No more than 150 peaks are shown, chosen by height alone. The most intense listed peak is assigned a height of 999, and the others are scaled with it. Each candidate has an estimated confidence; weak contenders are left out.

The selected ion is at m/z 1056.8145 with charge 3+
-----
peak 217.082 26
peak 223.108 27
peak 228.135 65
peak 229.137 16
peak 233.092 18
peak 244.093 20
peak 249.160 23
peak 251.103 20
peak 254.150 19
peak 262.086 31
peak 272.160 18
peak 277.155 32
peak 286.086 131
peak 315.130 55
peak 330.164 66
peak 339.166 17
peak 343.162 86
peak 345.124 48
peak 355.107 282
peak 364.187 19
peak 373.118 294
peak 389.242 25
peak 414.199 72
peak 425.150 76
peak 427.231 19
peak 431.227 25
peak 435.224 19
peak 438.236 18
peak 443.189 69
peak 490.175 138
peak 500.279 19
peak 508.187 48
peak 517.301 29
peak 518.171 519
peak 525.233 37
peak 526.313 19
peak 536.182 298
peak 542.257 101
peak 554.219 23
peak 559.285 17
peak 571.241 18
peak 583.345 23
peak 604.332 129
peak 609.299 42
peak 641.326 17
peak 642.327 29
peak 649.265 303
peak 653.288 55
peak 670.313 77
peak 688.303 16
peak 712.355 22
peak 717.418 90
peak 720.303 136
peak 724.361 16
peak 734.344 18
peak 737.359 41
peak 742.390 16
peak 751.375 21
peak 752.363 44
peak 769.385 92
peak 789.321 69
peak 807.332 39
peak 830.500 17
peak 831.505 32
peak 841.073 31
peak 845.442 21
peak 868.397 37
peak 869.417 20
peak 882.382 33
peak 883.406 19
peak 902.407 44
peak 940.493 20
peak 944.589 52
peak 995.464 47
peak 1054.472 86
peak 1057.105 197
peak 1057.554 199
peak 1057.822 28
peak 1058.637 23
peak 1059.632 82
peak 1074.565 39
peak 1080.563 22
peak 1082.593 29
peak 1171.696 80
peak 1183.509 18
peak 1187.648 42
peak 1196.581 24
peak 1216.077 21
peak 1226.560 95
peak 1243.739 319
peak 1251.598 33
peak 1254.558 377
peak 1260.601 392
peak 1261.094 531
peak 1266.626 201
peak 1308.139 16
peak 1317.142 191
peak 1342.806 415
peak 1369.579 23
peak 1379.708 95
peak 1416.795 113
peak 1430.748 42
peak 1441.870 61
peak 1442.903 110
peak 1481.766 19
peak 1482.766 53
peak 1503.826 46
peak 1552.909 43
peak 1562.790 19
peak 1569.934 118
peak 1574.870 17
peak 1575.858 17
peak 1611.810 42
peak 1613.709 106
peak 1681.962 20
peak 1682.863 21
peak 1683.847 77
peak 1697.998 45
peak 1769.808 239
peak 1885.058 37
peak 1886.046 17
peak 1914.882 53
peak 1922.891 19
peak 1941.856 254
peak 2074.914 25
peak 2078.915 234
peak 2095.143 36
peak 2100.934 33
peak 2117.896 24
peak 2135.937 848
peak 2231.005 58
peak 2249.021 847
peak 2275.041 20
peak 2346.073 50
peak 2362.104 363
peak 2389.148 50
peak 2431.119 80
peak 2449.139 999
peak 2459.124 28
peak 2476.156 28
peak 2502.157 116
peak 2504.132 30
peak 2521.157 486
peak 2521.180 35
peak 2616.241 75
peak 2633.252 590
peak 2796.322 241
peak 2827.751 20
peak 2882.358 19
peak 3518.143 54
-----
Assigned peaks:
609.30	y5
737.36	y6
868.40	y7
1054.47	y8
1254.56	y10
1369.58	y11
1613.71	y13
1769.81	y14
1941.86	y16
2078.92	y17
2135.94	y18
2249.02	y19
2362.10	y20
2449.14	y21
1260.60	y22^2+
2633.25	y23
1317.14	y23^2+
2796.32	y24
286.09	b3
373.12	b4
536.18	b5
649.27	b6
720.30	b7
807.33	b8
1914.88	b18
2231.01	y19-H2O
2431.12	y21-H2O
1216.08	y21-H2O^2+
2502.16	y22-H2O
2616.24	y23-NH3
1308.14	y23-H2O^2+
355.11	b4-H2O
518.17	b5-H2O
789.32	b8-H2O
902.41	b9-H2O
345.12	a4
508.19	a5
223.11	int(SY-CO)
233.09	int(SY-H2O)
249.16	int(YL-CO)
251.10	int(SY)
254.15	int(LAS-H2O)
272.16	int(LAS)
277.16	int(YL)
364.19	int(SYL)
435.22	int(ASYL)
1261.09	y22^2+ M+1
Putative peptide: C[Pyro-carbamidomethyl]AASYLASIIGHGDRPFDAEWMQTAFDR [0.70]; alternatively anything else [0.30]
Measured neutral mass: 3167.422 Da

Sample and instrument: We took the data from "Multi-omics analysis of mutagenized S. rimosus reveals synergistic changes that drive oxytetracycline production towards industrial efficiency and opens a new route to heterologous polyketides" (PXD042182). The sample originates from Streptomyces rimosus subsp. rimosus. The sample: material: cells. Protease for the digest: trypsin. Spectra from Q Exactive HF. Multiply charged fragments may be listed at their singly charged m/z, since the data were charge-deconvoluted.